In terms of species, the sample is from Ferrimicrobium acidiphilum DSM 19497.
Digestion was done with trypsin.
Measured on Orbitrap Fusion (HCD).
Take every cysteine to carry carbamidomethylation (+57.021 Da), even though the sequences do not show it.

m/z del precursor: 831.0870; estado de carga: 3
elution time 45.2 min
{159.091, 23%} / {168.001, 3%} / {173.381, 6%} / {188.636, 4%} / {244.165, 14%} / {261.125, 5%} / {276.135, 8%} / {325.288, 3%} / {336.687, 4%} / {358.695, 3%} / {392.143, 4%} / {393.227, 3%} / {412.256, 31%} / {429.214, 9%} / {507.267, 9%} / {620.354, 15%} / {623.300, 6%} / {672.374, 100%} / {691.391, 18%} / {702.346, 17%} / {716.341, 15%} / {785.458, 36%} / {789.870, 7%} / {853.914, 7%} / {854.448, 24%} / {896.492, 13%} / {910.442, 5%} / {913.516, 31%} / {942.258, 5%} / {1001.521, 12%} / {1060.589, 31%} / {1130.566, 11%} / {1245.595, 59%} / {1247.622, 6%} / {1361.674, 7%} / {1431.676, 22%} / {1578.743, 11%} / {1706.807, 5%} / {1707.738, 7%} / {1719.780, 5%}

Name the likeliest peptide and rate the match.
1. VAQHAIAYFEDWFQIPYPAPK | 99%

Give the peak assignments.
{"y2": 244.17, "y4": 412.26, "y6": 672.37, "y6++": 336.69, "y7": 785.46, "y7++": 393.23, "y8": 913.52, "y9": 1060.59, "b5": 507.27, "b6": 620.35, "b7": 691.39, "b8": 854.45, "b9": 1001.52, "b10": 1130.57, "b11": 1245.60, "b11++": 623.30, "b12": 1431.68, "b12++": 716.34, "b13": 1578.74, "b13++": 789.87, "b14": 1706.81, "b14++": 853.91, "b15++": 910.44, "y8-NH3": 896.49, "int. PY": 261.13, "int. FQ": 276.14, "int. PYPA": 429.21, "imm(W)": 159.09}

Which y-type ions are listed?
y2, y4, y6, y7, y8 and y9.

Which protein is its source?
Aminopeptidase (pepN, A0A0D8FXE1), residues 233 to 253.

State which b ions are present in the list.
b5, b6, b7, b8, b9, b10, b11, b12, b13, b14 and b15.